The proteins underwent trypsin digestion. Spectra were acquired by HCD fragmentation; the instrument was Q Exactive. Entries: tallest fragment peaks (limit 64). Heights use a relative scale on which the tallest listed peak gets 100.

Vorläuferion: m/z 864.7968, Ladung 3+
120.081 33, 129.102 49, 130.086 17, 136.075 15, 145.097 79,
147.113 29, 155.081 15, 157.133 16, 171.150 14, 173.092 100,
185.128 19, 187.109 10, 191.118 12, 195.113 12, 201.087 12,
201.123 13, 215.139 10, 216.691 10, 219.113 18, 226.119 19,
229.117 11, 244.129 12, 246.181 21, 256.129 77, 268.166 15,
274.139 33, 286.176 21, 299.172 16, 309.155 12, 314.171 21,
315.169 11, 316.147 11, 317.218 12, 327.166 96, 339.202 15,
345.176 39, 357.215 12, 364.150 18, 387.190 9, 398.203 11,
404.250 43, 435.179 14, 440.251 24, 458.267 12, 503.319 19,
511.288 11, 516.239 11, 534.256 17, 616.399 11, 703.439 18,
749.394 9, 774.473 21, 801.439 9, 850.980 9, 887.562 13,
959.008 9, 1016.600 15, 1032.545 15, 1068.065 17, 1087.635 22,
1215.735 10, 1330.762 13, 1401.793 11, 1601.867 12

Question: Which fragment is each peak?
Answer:
147.113	y1
246.181	y2
317.218	y3
404.250	y4
503.319	y5
616.399	y6
703.439	y7
774.473	y8
887.562	y9
1016.600	y10
1087.635	y11
1215.735	y12
1330.762	y13
1401.793	y14
1601.867	y16
801.439	y16²⁺
850.980	y17²⁺
959.008	y19²⁺
1032.545	y20²⁺
1068.065	y21²⁺
173.092	b2
274.139	b3
345.176	b4
458.267	b5
129.102	y1-H2O
130.086	y1-NH3
155.081	b2-H2O
256.129	b3-H2O
327.166	b4-H2O
440.251	b5-H2O
511.288	b6-H2O
145.097	a2
157.133	int. AI-CO
185.128	int. AI
187.109	int. VS
191.118	int. AF-CO
201.087	int. AE
201.123	int. SL
219.113	int. AF
244.129	int. DK
268.166	int. TAI-H2O
286.176	int. TAI
314.171	int. AEL
316.147	int. TDV
357.215	int. ATAI
364.150	int. FTD
387.190	int. TDVA
120.081	immonium F

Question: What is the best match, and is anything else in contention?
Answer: TATAIAFTDVAEADKAELASLVSAVK
Reliability: confident